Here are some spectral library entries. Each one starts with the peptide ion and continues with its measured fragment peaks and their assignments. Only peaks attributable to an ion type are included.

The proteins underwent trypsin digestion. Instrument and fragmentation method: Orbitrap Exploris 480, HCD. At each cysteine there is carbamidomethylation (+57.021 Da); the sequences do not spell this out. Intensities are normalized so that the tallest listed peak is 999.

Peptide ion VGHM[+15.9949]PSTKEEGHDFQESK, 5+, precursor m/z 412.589
101.072 158 Imm-Q
102.055 288 Imm-E
110.072 556 Imm-H
120.081 421 Imm-F
129.103 999 a2
130.086 218 y1-NH3
147.113 307 y1
221.102 94 b4 2+
234.145 717 y2
294.157 255 b3
342.124 273 internal GHM[+15.9949]
345.177 219 y3-H2O
363.188 118 y3
473.236 100 y4-H2O
474.221 262 y8 2+
474.542 305 b13 3+
474.877 313 b13 3+ iso1
478.888 72 y12 3+
538.743 76 y9 2+
540.250 347 y14 3+
589.261 142 y15 3+
594.254 166 y10-H2O 2+
603.262 145 y10 2+
638.313 162 y5
667.307 101 y11 2+
711.313 82 b13 2+
735.329 63 y6-H2O
736.315 60 y6-NH3
753.344 310 y6
761.352 83 y13 2+
Confidence: 0.95
Could also be: VGHMP[+15.9949]STKEEGHDFQESK - 0.05

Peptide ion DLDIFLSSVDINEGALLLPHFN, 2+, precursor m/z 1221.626
120.081 66 Imm-F
201.123 125 a2
229.118 131 b2
235.119 268 internal PH
344.144 572 b3
376.186 115 internal DIF
417.185 256 y3
429.235 123 a4
457.230 375 b4
496.232 65 y4-H2O
497.222 64 y4-NH3
514.241 999 y4
576.307 146 a5
586.279 129 b5-H2O
604.296 405 b5
627.326 520 y5
717.383 261 b6
718.373 75 y13-NH3 2+
740.407 165 y6
804.417 96 b7
853.485 125 y7
873.424 71 b8-H2O
972.500 171 b9-H2O
981.541 132 y9
1105.535 144 b10
1110.592 122 y10
1218.616 76 b11
1224.633 277 y11
1337.731 147 y12
1434.715 69 y13-H2O
1452.747 464 y13
1551.808 164 y14
1725.888 461 y16
1838.965 170 y17
1986.032 124 y18
Confidence: 0.99

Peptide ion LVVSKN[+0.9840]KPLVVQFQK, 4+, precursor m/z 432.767
101.071 231 Imm-Q
120.081 171 Imm-F
129.103 497 y1-H2O
130.086 89 y1-NH3
147.113 159 y1
159.113 46 internal VS-CO
171.149 254 internal VV-CO
183.149 81 internal PL-CO
185.165 999 a2
187.108 53 internal VS
198.125 49 internal SK-H2O
199.144 102 internal VV
211.144 99 internal PL
211.625 29 y3 2+
213.160 485 b2
216.134 119 internal SK
228.133 42 internal VQ
244.130 75 internal KN[+0.9840]
257.161 66 y2-H2O
258.146 114 y2-NH3
275.172 71 y2
276.132 85 internal QF
310.213 31 internal PLV
312.229 31 b3
325.187 32 y5 2+
422.240 296 y3
430.230 52 internal VSKN[+0.9840]
438.311 24 internal KPLV
459.259 43 internal SKN[+0.9840]K
471.278 28 y8-NH3 2+
472.943 93 y12 3+
479.789 56 y8 2+
480.292 58 y8 2+ iso1
505.969 245 y13 3+
532.289 105 y4-H2O
533.270 240 y4-NH3
538.991 186 y14 3+
540.341 44 b10 2+
543.835 47 y9 2+
550.299 265 y4
592.844 26 y10-NH3 2+
601.348 51 y10 2+
632.347 30 y5-NH3
649.370 281 y5
656.888 27 y11-NH3 2+
657.393 43 y11-NH3 2+ iso1
665.405 43 y11 2+
700.400 51 y12-NH3 2+
708.914 152 y12 2+
709.417 157 y12 2+ iso1
748.440 79 y6
758.440 25 y13 2+
861.530 29 y7
867.530 416 b8
941.549 28 y8-NH3
958.574 154 y8
1201.706 33 y10
Confidence: 0.98

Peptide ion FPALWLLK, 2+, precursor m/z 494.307
120.081 999 Imm-F
129.103 254 y1-H2O
130.087 75 y1-NH3
141.103 55 internal PA-CO
147.114 134 y1
159.094 43 Imm-W
169.098 77 internal PA
217.134 75 a2
245.130 58 b2
260.197 50 y2
282.183 33 internal PAL
300.170 23 internal LW
373.279 58 y3
420.771 574 y7 2+
468.265 42 internal PALW
484.292 34 internal ALWL
559.357 70 y4
581.341 48 internal PALWL
672.443 139 y5
743.479 264 y6
840.540 163 y7
Confidence: 0.99

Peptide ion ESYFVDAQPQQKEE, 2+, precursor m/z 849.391
102.055 92 a1
120.081 425 Imm-F
136.076 961 Imm-Y
199.071 91 b2-H2O
217.082 128 b2
259.093 75 y2-H2O
354.178 155 internal QPQ
362.132 281 b3-H2O
380.146 257 b3
398.172 63 internal SYF
405.198 206 y3
482.276 178 internal PQQK
499.219 118 a4
509.204 188 b4-H2O
515.248 61 y4-H2O
516.234 65 y4-NH3
527.214 155 b4
533.258 128 y4
608.275 147 b5-H2O
611.317 115 internal PQQKE
740.361 64 y6-H2O
758.369 999 y6
869.401 155 y7-NH3
1055.471 72 y9-NH3
1072.492 468 y9
1171.562 304 y10
1318.625 152 y11
Confidence: 0.99